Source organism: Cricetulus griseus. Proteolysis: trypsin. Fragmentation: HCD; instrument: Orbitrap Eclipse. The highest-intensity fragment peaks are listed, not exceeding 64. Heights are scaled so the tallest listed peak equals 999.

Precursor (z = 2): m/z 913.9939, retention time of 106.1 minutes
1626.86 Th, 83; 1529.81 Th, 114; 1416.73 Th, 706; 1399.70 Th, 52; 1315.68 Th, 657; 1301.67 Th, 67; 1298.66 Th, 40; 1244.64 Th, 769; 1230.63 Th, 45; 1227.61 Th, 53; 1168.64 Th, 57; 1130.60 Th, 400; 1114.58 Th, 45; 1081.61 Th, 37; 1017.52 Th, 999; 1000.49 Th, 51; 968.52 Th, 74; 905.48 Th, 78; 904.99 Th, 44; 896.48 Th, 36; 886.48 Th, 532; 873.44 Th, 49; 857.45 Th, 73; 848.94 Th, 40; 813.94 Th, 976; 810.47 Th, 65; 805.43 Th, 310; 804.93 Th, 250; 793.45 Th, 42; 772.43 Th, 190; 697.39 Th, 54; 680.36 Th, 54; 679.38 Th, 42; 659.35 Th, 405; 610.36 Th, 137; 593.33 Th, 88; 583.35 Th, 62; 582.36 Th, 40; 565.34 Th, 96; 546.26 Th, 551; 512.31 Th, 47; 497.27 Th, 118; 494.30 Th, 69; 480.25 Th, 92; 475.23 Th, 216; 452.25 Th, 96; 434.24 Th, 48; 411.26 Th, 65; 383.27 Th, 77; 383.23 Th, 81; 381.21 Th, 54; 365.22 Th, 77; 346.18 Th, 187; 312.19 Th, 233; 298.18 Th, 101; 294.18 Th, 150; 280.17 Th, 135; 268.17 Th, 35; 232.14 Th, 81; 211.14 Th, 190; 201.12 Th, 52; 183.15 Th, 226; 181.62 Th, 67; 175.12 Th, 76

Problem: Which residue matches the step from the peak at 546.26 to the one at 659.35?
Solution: Gap of 113.09 observed, consistent with residue mass 113.08 for leucine or isoleucine (L/I).

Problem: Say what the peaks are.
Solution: y1 = 175.12, y2 = 232.14, y3 = 346.18, y4 = 475.23, y5 = 546.26, y6 = 659.35, y7 = 772.43, y8 = 886.48, y9 = 1017.52, y10 = 1130.60, y11 = 1244.64, y12 = 1315.68, y13 = 1416.73, y14 = 1529.81, y15 = 1626.86, y15²⁺ = 813.94, y16²⁺ = 857.45, b2 = 201.12, b3 = 298.18, b4 = 411.26, b5 = 512.31, b6 = 583.35, b7 = 697.39, b8 = 810.47, b11 = 1168.64, y9-NH3 = 1000.49, y11-NH3 = 1227.61, y12-NH3 = 1298.66, y13-NH3 = 1399.70, y15-H2O²⁺ = 804.93, y15-NH3²⁺ = 805.43, y16-NH3²⁺ = 848.94, b3-H2O = 280.17, b5-H2O = 494.30, b6-H2O = 565.34, b7-H2O = 679.38, b7-NH3 = 680.36, b8-NH3 = 793.45, a4 = 383.27, parent-H2O²⁺ = 904.99, parent-NH3²⁺ = 905.48, int PL-CO = 183.15, int PL = 211.14, int PLT-H2O = 294.18, int PLT = 312.19, int PLTA = 383.23, int PLTAN = 497.27, int PLTANL = 610.36

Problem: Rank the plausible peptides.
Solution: LSPLTANLMNLLAENGR (99%)

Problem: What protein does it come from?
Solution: ATP synthase peripheral stalk subunit OSCP, mitochondrial (Atp5po, A0A9J7FYF9), residues 144 to 160; number of other genes with the same peptide: 2.

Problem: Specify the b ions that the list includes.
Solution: b2, b3, b4, b5, b6, b7, b8 and b11.

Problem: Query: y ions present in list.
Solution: y1, y2, y3, y4, y5, y6, y7, y8, y9, y10, y11, y12, y13, y14, y15 and y16.